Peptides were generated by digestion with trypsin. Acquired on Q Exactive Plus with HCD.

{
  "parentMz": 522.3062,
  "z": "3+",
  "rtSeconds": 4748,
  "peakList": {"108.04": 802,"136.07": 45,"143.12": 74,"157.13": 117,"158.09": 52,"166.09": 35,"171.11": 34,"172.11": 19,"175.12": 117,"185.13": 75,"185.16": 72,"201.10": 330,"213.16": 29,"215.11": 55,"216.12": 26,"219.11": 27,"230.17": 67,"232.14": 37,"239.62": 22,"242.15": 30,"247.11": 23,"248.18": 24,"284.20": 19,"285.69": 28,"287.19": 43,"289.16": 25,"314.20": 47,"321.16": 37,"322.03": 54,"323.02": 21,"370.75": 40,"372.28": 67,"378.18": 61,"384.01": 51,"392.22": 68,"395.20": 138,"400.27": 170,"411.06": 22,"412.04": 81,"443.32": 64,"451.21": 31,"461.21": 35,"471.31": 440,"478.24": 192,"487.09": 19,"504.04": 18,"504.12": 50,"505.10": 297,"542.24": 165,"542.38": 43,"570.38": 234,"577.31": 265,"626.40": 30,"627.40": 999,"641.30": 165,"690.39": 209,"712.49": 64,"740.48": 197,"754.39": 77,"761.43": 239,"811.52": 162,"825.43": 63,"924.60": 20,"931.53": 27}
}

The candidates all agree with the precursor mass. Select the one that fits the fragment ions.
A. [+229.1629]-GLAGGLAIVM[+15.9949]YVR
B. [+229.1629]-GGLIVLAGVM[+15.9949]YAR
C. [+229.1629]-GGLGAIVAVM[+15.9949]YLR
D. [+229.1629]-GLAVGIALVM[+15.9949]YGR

Answer: D
Looking at matched b and y ions, we get 4 for A, 3 for B, 2 for C and 16 for D.

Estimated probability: 99%
Peak identities:
136.07	imm(Y)
143.12	internal AV-CO
157.13	internal LA-CO
158.09	y1-NH3+
171.11	internal AV
175.12	y1+
185.13	internal LA
185.16	internal LV-CO
213.16	internal LV
215.11	y2-NH3+
230.17	whole tag
232.14	y2+
242.15	internal GIA
247.11	internal VM[+15.9949]
284.20	internal LAV
287.19	b1+
289.16	y5-CH4SO++
321.16	y5++
372.28	a2+
378.18	y3-NH3+
395.20	y3+
400.27	b2+
443.32	a3+
471.31	b3+
478.24	y4-CH4SO+
542.24	y4+
542.38	a4+
570.38	b4+
577.31	y5-CH4SO+
627.40	b5+
641.30	y5+
690.39	y6-CH4SO+
712.49	a6+
740.48	b6+
754.39	y6+
761.43	y7-CH4SO+
811.52	b7+
825.43	y7+
924.60	b8+
931.53	y9-CH4SO+